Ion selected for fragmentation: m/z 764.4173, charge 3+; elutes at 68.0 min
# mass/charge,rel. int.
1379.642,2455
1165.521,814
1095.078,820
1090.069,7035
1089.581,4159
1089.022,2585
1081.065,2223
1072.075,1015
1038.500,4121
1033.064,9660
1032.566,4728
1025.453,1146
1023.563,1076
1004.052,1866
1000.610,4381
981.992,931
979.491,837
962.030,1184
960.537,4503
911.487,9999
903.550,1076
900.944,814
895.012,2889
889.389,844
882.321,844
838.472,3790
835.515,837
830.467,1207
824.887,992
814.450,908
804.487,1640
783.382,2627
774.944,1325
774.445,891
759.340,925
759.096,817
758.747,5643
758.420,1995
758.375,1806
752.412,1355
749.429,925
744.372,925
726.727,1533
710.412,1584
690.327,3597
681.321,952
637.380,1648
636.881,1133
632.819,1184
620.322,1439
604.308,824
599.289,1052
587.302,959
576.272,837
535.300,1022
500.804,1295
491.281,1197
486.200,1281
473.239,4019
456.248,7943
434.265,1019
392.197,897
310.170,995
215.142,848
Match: INGSMIQQFSGKPVSIIGTVSK, secure, 99%
Molecular formula: C101H171N27O31S
Calculated monoisotopic mass: 2290.2355 Da
Error: -2.4 ppm
Bond coverage: 14 of 21
Residues the ladder does not order: S10-K12, S15-I17, T19-K22
Peak labels:
434.265	y4
491.281	y5 +G
804.487	y8 +SII
903.550	y9 +V
1000.610	y10 +P
500.804	y10^2+
636.881	y13^2+ +SGK
710.412	y14^2+ +F
774.445	y15^2+ +Q
838.472	y16^2+ +Q
895.012	y17^2+ +I
960.537	y18^2+ +M
1004.052	y19^2+ +S
1032.566	y20^2+ +G
1089.581	y21^2+ +N
726.727	y21^3+
744.372	b7
1023.563	y20-H2O^2+
1081.065	y21-NH3^2+
486.200	b5-NH3
599.289	b6-NH3
758.420	prec-H2O^3+
758.747	prec-NH3^3+
637.380	y13^2+ iso1
774.944	y15^2+ iso1
1033.064	y20^2+ iso1

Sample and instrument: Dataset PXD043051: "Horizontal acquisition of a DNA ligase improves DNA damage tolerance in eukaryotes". Source species: Adineta vaga. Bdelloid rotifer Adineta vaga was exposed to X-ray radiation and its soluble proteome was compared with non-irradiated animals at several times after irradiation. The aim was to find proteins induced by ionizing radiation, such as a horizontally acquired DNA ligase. The sample: material: whole animal soluble protein extract. Peptides were generated by digestion with trypsin. Acquisition was done on timsTOF Pro.